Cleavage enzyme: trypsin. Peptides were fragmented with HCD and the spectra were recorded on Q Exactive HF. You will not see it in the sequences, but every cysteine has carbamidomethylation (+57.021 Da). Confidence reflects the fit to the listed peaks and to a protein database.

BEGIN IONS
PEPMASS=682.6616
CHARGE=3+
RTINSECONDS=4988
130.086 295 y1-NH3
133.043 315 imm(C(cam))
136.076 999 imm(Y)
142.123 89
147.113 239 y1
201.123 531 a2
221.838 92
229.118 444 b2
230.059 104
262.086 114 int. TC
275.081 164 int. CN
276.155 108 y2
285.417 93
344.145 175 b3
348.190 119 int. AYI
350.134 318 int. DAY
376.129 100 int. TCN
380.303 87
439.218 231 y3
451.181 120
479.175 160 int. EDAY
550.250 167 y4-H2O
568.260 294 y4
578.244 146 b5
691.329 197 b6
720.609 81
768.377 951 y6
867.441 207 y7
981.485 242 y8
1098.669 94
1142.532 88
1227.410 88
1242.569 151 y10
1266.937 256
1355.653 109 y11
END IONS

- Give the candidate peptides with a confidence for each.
  VEDAYILTCNVSLEYEK
Conf.: almost certain, 99%

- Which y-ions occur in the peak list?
  y1, y2, y3, y4, y6, y7, y8, y10 and y11.

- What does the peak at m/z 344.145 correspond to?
  The annotation at m/z 344.145 is b3, which stands for the first 3 residues (VED), charge 1+.

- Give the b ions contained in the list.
  b2, b3, b5 and b6.

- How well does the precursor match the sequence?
  Theory gives m/z 682.6627; the error is then -1.6 ppm.